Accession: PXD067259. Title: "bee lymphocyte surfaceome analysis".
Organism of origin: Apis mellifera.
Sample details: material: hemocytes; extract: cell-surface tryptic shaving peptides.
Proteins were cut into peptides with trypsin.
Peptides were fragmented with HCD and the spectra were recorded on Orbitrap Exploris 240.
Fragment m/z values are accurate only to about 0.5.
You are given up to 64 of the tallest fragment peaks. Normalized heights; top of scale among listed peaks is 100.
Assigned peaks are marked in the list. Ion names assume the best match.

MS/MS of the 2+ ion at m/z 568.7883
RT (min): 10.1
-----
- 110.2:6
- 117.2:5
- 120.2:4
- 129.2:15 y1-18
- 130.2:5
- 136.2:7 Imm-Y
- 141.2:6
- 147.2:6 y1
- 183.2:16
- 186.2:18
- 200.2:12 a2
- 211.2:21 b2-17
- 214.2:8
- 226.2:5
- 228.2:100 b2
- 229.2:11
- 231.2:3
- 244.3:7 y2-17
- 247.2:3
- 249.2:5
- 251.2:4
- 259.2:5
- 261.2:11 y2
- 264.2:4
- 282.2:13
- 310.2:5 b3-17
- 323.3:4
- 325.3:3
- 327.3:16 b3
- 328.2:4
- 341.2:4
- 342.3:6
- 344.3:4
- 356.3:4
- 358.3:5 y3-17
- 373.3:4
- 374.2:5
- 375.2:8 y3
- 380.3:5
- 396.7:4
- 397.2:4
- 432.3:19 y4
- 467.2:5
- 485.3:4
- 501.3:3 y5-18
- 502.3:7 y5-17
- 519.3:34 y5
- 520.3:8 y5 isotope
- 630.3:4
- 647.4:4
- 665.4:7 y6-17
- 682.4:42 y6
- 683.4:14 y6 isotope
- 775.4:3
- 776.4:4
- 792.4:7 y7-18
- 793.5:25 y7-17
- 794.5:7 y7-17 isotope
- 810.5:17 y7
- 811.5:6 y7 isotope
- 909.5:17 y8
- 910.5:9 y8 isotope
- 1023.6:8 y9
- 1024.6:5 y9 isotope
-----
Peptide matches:
#1 INVQYSGNNK (prob. 0.99)
Modifications: none | Chemical formula: C48H77N15O17 | Theoretical neutral mass: 1135.5622 Da | Error: -0.1 ppm | Backbone bonds with an ion: 9 of 9 | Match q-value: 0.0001 | Source protein: Glutamic acid-rich protein-like (LOC113218556, A0A7M7MK91) | Species: Apis mellifera | Precursor neutral mass: 1135.562 Da